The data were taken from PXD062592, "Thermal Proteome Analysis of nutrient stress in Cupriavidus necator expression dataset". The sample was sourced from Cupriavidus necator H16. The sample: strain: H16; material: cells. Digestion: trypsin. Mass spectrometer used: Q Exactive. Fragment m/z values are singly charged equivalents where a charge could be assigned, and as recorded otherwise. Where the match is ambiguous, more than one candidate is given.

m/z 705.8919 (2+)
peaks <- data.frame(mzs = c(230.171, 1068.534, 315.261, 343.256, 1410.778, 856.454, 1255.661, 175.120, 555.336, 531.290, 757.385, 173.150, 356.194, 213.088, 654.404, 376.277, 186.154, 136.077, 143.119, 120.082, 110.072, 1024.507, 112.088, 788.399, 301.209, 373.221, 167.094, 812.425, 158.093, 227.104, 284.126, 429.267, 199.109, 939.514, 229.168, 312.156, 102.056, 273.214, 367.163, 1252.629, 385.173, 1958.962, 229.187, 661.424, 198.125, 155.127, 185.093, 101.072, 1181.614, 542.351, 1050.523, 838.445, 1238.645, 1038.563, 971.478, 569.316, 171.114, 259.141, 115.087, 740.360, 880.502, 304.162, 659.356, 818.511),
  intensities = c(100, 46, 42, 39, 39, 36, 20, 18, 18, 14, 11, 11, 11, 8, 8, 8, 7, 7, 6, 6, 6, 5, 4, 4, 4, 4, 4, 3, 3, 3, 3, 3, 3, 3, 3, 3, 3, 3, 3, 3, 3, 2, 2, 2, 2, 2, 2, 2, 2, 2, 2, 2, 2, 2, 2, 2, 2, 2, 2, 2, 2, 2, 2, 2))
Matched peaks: 175.120: y1, 373.221: y3, 531.290: y5, 757.385: y7, 856.454: y8, 971.478: y9, 1068.534: y10, 343.256: b1, 555.336: b3, 654.404: b4, 880.502: b6, 1038.563: b8, 158.093: y1-NH3, 259.141: y2-NH3, 356.194: y3-NH3, 740.360: y7-NH3, 838.445: y8-H2O, 1050.523: y10-H2O, 315.261: a1, 1410.778: precursor, 171.114: int(TP-CO), 185.093: int(PD-CO), 199.109: int(TP), 213.088: int(PD), 227.104: int(PE), 284.126: int(PEG), 312.156: int(PDV), 385.173: int(PEGT), 102.056: E immonium, 112.088: R-NH3 immonium, 230.171: whole tag
Matches: {"[+229.1629]-IPDVPEGTPTR": "firm, 99%"}
Modifications: a TMT 6/10/11-plex tag on the N-terminus | Error: -1.8 ppm | Intensity explained: 76% | Bonds covered: 7 of 10 | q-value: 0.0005 | From protein: 3-hydroxyacyl-CoA dehydrogenase (H16_A1526, Q0KBG3) | Location: 280-290 | Observed mass: 1409.769 Da